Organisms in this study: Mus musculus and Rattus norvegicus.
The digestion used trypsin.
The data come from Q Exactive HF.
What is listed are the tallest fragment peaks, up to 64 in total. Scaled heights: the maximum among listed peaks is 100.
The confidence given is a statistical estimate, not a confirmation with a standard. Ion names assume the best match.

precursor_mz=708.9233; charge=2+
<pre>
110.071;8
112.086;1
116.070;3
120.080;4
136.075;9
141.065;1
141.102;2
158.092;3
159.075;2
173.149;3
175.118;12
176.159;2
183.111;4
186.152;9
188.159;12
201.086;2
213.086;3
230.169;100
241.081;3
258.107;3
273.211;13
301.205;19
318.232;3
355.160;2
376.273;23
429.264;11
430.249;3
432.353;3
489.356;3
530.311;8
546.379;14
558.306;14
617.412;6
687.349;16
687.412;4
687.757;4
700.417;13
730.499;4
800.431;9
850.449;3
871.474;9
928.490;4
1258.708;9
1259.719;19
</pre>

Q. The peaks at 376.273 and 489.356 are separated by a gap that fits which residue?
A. Spacing 113.083 -> leucine or isoleucine (L/I), residue mass 113.084.

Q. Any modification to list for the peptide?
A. Yes, this peptide carries a TMT 6/10/11-plex tag on the N-terminus and a TMT 6/10/11-plex tag on K9.

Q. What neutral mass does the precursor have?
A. 1415.832 Da, i.e. (m/z − 1.00728) × 2.

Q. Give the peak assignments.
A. y1 +K[TMT6plex] = 376.27, y2 +L = 489.36, y3 +G = 546.38, y4 +A = 617.41, y5 +L = 730.50, b1 +[TMT6plex]-A = 301.21, b2 +Q = 429.26, b3 +E = 558.31, b4 +E = 687.35, b5 +L = 800.43, b6 +A = 871.47, b7 +G = 928.49, a1 = 273.21, a3 = 530.31, prec-NH3++ = 700.42, internal QE = 258.11, whole tag = 230.17

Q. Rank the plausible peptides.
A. [TMT6plex]-AQEELAGLK[TMT6plex]
P(correct): 0.99

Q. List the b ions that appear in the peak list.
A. b1, b2, b3, b4, b5, b6 and b7.

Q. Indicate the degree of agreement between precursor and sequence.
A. We calculate m/z 708.9268, so the error is -4.9 ppm.

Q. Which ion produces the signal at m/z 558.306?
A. m/z 558.306 is b3: the first 3 residues (AQE), charge 1+.

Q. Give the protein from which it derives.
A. Ankycorbin (Rai14, Q5U312, Rattus norvegicus), residues 857 to 865.